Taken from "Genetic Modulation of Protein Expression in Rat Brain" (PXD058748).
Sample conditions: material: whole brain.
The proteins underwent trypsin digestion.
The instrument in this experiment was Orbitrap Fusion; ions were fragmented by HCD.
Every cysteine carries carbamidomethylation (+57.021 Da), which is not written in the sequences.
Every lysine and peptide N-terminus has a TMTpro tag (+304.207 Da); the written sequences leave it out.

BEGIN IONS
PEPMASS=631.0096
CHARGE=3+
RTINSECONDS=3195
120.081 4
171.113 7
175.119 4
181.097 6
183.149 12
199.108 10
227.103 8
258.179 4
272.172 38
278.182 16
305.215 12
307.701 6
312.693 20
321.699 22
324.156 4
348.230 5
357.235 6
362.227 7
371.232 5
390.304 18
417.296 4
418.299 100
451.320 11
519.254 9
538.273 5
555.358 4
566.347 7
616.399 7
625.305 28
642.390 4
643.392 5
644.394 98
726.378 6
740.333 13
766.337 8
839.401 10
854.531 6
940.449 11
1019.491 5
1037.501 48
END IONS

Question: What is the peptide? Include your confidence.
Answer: {"IPEPIPTVDSHEPR": "99%"}

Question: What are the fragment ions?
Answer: 171.113 internal PT-CO, 175.119 y1, 181.097 internal PT-H2O, 199.108 internal PT, 227.103 internal PE, 272.172 y2, 305.215 tag ion, 324.156 internal PEP, 390.304 a1, 418.299 b1, 519.254 y9++, 538.273 y4, 616.399 a3, 625.305 y5, 644.394 b3, 740.333 y6, 839.401 y7, 854.531 b5, 940.449 y8, 1019.491 y9-H2O, 1037.501 y9

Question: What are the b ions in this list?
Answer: b1, b3 and b5.

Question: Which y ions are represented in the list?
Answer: y1, y2, y4, y5, y6, y7, y8 and y9.

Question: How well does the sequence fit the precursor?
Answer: The error is -5.4 ppm relative to the theoretical m/z of 631.0130.